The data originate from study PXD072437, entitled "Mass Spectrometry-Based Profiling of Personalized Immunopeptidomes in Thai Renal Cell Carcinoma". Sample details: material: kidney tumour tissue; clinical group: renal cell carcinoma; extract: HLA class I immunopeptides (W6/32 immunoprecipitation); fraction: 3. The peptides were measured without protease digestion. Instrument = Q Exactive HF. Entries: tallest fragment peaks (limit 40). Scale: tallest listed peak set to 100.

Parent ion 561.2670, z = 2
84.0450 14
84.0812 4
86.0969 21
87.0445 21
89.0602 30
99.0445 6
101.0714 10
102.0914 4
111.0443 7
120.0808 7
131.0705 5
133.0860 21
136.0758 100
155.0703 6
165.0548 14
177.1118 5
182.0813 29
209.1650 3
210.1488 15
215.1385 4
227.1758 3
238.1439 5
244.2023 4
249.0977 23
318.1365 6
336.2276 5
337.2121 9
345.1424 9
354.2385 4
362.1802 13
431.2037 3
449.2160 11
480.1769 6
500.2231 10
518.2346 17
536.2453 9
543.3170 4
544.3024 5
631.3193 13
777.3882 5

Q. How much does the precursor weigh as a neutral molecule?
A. 1120.519 Da, found by subtracting 1.00728 from the m/z and multiplying the difference by 2.

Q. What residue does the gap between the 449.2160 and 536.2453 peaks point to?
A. The gap amounts to 87.0293; the matching residue is serine (S) at residue mass 87.0320.

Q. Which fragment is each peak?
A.
182.0813: y1 +Y
345.1424: y2 +Y
249.0977: b2 +[Gln->pyro-Glu]-QH
362.1802: b3 +L
449.2160: b4 +S
536.2453: b5 +S
777.3882: b7 +LQ
431.2037: b4-H2O
518.2346: b5-H2O
631.3193: b6-H2O
84.0450: a1
86.0969: Imm-L/I
101.0714: Imm-Q
136.0758: Imm-Y

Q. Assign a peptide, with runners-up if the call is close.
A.
#1 [Gln->pyro-Glu]-QHLSSLQYY (very strong)

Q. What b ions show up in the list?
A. b2, b3, b4, b5 and b7.